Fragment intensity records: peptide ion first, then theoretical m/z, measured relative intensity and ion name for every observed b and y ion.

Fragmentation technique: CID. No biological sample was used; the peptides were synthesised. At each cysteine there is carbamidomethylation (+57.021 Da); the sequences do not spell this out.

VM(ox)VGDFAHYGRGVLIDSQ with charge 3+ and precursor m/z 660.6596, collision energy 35
234.108 : 423 (y2) | 247.111 : 805 (b2) | 346.180 : 472 (b3) | 349.135 : 359 (y3) | 403.201 : 73 (b4)
437.200 : 334 (b8^2+) | 444.251 : 290 (y8^2+) | 462.219 : 249 (y4) | 518.228 : 245 (b5) | 518.732 : 213 (b9^2+)
547.242 : 185 (b10^2+) | 554.293 : 263 (y10^2+) | 575.304 : 384 (y5) | 622.823 : 258 (y11^2+) | 625.293 : 404 (b11^2+)
665.296 : 7 (b6) | 674.372 : 21 (y6) | 703.338 : 892 (b13^2+) | 731.875 : 457 (y13^2+) | 736.333 : 125 (b7)
759.880 : 1581 (b14^2+) | 789.389 : 259 (y14^2+) | 816.422 : 3176 (b15^2+) | 817.900 : 2520 (y15^2+) | 867.434 : 10000 (y16^2+)
873.392 : 125 (b8) | 873.935 : 3469 (b16^2+) | 887.495 : 48 (y8) | 917.451 : 3567 (b17^2+) | 940.952 : 931 (y17^2+)
944.516 : 250 (y9) | 1036.456 : 45 (b9) | 1093.477 : 47 (b10) | 1107.579 : 186 (y10) | 1244.638 : 36 (y11)

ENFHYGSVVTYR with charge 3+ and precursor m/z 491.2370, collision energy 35
175.119 : 98 (y1) | 220.119 : 562 (y3^2+) | 244.093 : 113 (b2) | 269.653 : 4226 (y4^2+) | 319.187 : 760 (y5^2+)
338.182 : 2195 (y2) | 346.145 : 71 (b5^2+) | 362.703 : 180 (y6^2+) | 374.656 : 67 (b6^2+) | 391.161 : 59 (b3)
391.214 : 59 (y7^2+) | 418.172 : 195 (b7^2+) | 439.230 : 10000 (y3) | 467.706 : 1320 (b8^2+) | 517.241 : 1931 (b9^2+)
528.220 : 98 (b4) | 538.298 : 9702 (y4) | 541.275 : 300 (y9^2+) | 567.764 : 562 (b10^2+) | 614.809 : 878 (y10^2+)
637.367 : 616 (y5) | 649.296 : 31 (b11^2+) | 671.831 : 68 (y11^2+) | 691.283 : 29 (b5) | 724.399 : 153 (y6)
748.305 : 96 (b6) | 781.420 : 58 (y7) | 835.337 : 293 (b7) | 934.405 : 683 (b8) | 944.484 : 15 (y8)
1033.474 : 42 (b9)

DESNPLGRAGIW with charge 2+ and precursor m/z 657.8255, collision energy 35
205.097 : 2297 (y1) | 245.077 : 1624 (b2) | 318.181 : 1263 (y2) | 330.185 : 43 (y6^2+) | 332.109 : 449 (b3)
375.203 : 592 (y3) | 435.209 : 1334 (b8^2+) | 435.253 : 1334 (y8^2+) | 446.152 : 2407 (b4) | 446.240 : 2407 (y4)
492.275 : 863 (y9^2+) | 499.239 : 843 (b10^2+) | 535.791 : 1946 (y10^2+) | 543.205 : 524 (b5) | 555.781 : 5371 (b11^2+)
600.312 : 374 (y11^2+) | 602.341 : 1790 (y5) | 713.310 : 570 (b7) | 772.446 : 635 (y7) | 869.411 : 10000 (b8)
869.499 : 10000 (y8) | 940.448 : 3120 (b9) | 983.542 : 779 (y9) | 997.470 : 2600 (b10) | 1070.574 : 353 (y10)
1110.554 : 8110 (b11) | 1199.617 : 4 (y11)

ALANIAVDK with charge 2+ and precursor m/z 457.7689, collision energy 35
147.113 : 130 (y1) | 185.128 : 2671 (b2) | 256.166 : 587 (b3) | 262.140 : 951 (y2) | 273.168 : 3 (y5^2+)
330.190 : 8 (y6^2+) | 361.208 : 881 (y3) | 365.708 : 404 (y7^2+) | 370.208 : 371 (b4) | 422.250 : 790 (y8^2+)
432.245 : 2026 (y4) | 483.293 : 659 (b5) | 545.329 : 759 (y5) | 554.330 : 307 (b6) | 653.398 : 365 (b7)
659.372 : 1876 (y6) | 730.409 : 10000 (y7) | 768.425 : 227 (b8) | 843.493 : 100 (y8)

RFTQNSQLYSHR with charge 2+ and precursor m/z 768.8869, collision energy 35
304.177 : 327 (b2) | 312.178 : 1545 (y2) | 367.683 : 1372 (b6^2+) | 399.210 : 1685 (y3) | 405.224 : 421 (b3)
488.254 : 634 (b8^2+) | 533.283 : 1525 (b4) | 562.273 : 2026 (y4) | 613.302 : 1311 (b10^2+) | 617.302 : 728 (y10^2+)
647.326 : 2622 (b5) | 675.357 : 4241 (y5) | 681.831 : 3652 (b11^2+) | 690.836 : 1542 (y11^2+) | 734.358 : 1523 (b6)
803.416 : 1075 (y6) | 862.417 : 1674 (b7) | 890.448 : 1587 (y7) | 975.501 : 4133 (b8) | 1004.491 : 2712 (y8)
1132.549 : 1075 (y9) | 1138.564 : 2642 (b9) | 1225.596 : 3230 (b10) | 1233.597 : 898 (y10) | 1362.655 : 10000 (b11)
1380.666 : 3206 (y11)

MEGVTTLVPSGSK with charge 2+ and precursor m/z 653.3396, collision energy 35
234.145 : 47 (y2) | 261.090 : 1271 (b2) | 287.663 : 19 (y6^2+) | 291.166 : 49 (y3) | 318.112 : 1348 (b3)
344.205 : 135 (y7^2+) | 378.198 : 173 (y4) | 417.180 : 2493 (b4) | 445.253 : 114 (y9^2+) | 475.251 : 8071 (y5)
518.228 : 775 (b5) | 523.298 : 229 (y11^2+) | 574.320 : 4185 (y6) | 587.819 : 465 (y12^2+) | 619.276 : 540 (b6)
687.404 : 1898 (y7) | 732.360 : 1776 (b7) | 788.451 : 3406 (y8) | 831.428 : 3582 (b8) | 889.499 : 10000 (y9)
928.481 : 139 (b9) | 988.567 : 382 (y10) | 1045.589 : 3069 (y11) | 1072.534 : 26 (b11) | 1159.566 : 219 (b12)
1174.631 : 172 (y12)

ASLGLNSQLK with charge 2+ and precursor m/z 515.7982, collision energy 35
147.113 : 146 (y1) | 159.076 : 232 (b2) | 260.197 : 887 (y2) | 272.160 : 396 (b3) | 295.169 : 30 (y5^2+)
329.182 : 957 (b4) | 351.711 : 171 (y6^2+) | 380.222 : 140 (y7^2+) | 388.255 : 611 (y3) | 436.764 : 10000 (y8^2+)
442.266 : 1401 (b5) | 475.287 : 2227 (y4) | 480.280 : 1741 (y9^2+) | 556.309 : 711 (b6) | 589.330 : 4639 (y5)
643.341 : 448 (b7) | 702.414 : 1995 (y6) | 759.436 : 6685 (y7) | 771.400 : 667 (b8) | 872.520 : 1334 (y8)
884.484 : 1395 (b9) | 959.552 : 67 (y9)